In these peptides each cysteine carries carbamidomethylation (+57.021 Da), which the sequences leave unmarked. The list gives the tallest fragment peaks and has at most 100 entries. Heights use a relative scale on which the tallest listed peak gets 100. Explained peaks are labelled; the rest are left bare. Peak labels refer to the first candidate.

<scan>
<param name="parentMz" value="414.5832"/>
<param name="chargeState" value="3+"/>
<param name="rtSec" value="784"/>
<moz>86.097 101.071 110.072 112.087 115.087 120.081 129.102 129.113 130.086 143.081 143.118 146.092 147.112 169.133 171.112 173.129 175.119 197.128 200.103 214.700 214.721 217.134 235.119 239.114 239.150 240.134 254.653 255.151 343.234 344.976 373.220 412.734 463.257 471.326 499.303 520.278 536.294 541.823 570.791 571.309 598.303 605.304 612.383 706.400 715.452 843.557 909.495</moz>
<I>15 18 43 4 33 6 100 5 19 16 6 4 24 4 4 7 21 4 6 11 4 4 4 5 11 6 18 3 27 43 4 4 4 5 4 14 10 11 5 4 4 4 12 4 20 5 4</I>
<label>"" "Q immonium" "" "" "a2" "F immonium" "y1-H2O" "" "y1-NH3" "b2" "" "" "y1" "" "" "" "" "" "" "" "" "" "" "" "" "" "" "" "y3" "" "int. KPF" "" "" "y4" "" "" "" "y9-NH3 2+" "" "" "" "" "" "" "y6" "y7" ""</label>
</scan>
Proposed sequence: AAQQKPFKPVK - 99%
Modified residues: none
Elemental formula: C58H96N16O14
Theoretical neutral mass: 1240.7292 Da
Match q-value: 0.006
Protein match: phenylalanine--tRNA ligase (DPMN_177105, A0A9D4IIQ1)
Protein positions: 171-181
Taxon: Dreissena polymorpha
Precursor neutral mass: 1240.728 Da
Residues the ladder does not order: P6-F7, P9-V10

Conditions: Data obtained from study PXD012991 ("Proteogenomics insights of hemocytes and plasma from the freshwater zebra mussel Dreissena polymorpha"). The sample was taken from Dreissena polymorpha. Protein cleavage by trypsin. Measurements were performed with Q Exactive as the instrument.